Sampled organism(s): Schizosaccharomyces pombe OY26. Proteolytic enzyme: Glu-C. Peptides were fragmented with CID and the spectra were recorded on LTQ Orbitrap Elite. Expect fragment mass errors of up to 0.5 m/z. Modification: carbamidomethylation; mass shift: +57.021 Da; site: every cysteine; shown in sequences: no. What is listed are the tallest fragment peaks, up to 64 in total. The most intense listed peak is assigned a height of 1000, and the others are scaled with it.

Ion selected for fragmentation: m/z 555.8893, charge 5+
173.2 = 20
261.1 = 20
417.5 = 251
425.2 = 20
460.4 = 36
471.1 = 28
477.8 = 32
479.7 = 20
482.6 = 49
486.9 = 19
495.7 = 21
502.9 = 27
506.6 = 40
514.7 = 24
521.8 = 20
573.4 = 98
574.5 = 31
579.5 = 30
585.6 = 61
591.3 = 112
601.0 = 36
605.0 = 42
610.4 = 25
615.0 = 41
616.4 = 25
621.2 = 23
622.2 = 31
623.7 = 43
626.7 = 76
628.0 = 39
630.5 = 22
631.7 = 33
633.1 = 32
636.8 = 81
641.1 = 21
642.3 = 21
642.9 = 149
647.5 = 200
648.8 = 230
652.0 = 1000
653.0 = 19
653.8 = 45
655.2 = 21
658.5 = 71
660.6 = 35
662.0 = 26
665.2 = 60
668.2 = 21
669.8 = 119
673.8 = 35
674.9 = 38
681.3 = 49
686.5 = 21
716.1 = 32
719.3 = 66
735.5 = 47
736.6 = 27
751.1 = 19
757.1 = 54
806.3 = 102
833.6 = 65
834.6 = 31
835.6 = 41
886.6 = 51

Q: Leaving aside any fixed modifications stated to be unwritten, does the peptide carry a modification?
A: No, nothing to report.

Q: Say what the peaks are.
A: 261.1 -> y2; 460.4 -> y4; 573.4 -> y5; 833.6 -> y7; 417.5 -> y7++; 669.8 -> y11++; 173.2 -> b2; 886.6 -> b8; 574.5 -> y5 iso1; 834.6 -> y7 iso1

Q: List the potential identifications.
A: TATSFLHQAKQQPHHTEPYIKALE (99%)